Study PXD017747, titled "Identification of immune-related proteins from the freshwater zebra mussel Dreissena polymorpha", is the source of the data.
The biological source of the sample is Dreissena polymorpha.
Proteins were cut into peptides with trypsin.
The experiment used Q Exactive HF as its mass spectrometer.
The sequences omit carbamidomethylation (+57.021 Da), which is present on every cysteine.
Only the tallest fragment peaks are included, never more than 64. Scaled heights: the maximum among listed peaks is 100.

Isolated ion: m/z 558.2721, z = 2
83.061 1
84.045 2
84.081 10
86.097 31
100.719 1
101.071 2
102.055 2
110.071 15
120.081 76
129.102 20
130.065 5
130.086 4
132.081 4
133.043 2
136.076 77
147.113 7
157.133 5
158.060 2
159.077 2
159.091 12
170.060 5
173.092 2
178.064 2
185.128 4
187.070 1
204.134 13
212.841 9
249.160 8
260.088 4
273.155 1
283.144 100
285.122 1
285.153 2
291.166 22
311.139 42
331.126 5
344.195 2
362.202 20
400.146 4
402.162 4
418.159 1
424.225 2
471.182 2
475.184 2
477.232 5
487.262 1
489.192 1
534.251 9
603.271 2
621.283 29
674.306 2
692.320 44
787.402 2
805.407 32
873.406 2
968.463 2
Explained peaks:
mz,ion
147.113,y1
204.134,y2
291.166,y3
362.202,y4
477.232,y5
534.251,y6
621.283,y7
692.320,y8
805.407,y9
968.463,y10
311.139,b2
424.225,b3
129.102,y1-H2O
130.086,y1-NH3
273.155,y3-H2O
344.195,y4-H2O
603.271,y7-H2O
674.306,y8-H2O
787.402,y9-H2O
283.144,a2
157.133,int IA-CO
159.077,int AS
185.128,int IA
187.070,int DA
260.088,int SGD
331.126,int ASGD
84.081,immonium K-NH3
86.097,immonium L/I
120.081,immonium F
136.076,immonium Y
Matches: {"FYIASGDASGK": "99%"}
Mass error: +0.1 ppm | Bond coverage: 10 of 10 | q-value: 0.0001 | Taxon: Dreissena polymorpha | Precursor neutral mass: 1114.530 Da | Stretches of unproven order: none